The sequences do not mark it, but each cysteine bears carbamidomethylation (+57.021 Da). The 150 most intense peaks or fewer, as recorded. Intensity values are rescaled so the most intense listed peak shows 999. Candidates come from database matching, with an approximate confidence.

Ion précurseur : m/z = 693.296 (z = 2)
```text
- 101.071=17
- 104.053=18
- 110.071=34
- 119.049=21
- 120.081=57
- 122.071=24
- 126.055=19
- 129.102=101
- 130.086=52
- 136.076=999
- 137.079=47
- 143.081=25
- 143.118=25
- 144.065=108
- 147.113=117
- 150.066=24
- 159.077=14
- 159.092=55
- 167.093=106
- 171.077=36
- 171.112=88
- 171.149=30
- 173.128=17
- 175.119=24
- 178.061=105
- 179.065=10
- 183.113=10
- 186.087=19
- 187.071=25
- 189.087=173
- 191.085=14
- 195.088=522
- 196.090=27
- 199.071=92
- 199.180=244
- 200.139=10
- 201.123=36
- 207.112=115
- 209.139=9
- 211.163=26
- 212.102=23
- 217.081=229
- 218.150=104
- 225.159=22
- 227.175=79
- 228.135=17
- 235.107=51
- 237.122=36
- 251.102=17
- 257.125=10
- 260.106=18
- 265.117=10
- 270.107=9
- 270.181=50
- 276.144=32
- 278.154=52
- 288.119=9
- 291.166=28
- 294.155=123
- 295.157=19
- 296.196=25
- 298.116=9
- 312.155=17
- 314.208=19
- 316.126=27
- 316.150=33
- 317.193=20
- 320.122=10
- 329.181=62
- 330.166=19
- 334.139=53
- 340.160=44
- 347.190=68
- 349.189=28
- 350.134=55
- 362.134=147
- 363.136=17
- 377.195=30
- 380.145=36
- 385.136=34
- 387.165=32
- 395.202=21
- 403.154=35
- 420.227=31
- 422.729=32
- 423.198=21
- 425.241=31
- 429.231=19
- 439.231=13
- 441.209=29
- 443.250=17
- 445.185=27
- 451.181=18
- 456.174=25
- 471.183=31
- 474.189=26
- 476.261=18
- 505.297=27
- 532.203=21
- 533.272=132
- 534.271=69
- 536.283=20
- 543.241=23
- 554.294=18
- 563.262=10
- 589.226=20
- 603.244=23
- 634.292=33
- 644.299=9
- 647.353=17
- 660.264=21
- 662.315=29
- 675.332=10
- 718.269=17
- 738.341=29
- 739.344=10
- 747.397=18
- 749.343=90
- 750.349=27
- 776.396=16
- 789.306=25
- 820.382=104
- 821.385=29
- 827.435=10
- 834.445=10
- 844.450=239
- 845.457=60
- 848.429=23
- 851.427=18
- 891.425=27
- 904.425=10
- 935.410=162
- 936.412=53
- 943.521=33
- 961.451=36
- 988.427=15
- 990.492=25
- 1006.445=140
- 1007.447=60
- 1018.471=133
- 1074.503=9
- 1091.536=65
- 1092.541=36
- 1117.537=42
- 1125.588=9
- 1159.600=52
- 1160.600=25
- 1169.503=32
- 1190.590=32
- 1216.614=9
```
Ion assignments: y1 = 147.113, y2 = 218.150, y3 = 347.190, y4 = 533.272, y5 = 662.315, y6 = 749.343, y7 = 820.382, y8 = 935.410, y9 = 1006.445, y10 = 1169.503, b2 = 217.081, b3 = 380.145, b4 = 451.181, y1-18 = 129.102, y1-17 = 130.086, y2-18 = 200.139, y2-17 = 201.123, y3-18 = 329.181, y3-17 = 330.166, y5-18 = 644.299, y9-18 = 988.427, b2-18 = 199.071, b3-18 = 362.134, a2 = 189.087, int. AS = 159.077, int. AD = 187.071, int. YA-28 = 207.112, int. YA = 235.107, int. TY-28 = 237.122, int. TY = 265.117, int. ASE-18 = 270.107, int. ASE = 288.119, int. EW-18 = 298.116, int. EW = 316.126, int. YAD = 350.134, int. WEA = 387.165, int. SEWE = 532.203, immonium Y = 136.076, immonium W = 159.092, immonium Y isotope = 137.079, b3-18 isotope = 363.136, y4 isotope = 534.271, y6 isotope = 750.349, y7 isotope = 821.385, y8 isotope = 936.412, y9 isotope = 1007.447
Interpretation: DTYADASEWEAK (99%)
Modifications: none; Molecular formula: C60H84N14O24; Monoisotopic mass: 1384.5783 Da; Matched intensity: 48%; Cleavages seen: 10 of 11; Measured neutral mass: 1384.577 Da; Order not shown by the fragments: D1-T2

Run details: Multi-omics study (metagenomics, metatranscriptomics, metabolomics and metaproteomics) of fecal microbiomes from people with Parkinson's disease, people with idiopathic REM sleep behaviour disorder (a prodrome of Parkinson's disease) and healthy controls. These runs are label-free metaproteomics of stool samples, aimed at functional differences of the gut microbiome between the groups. The protease used was trypsin. MS/MS acquired on Q Exactive HF.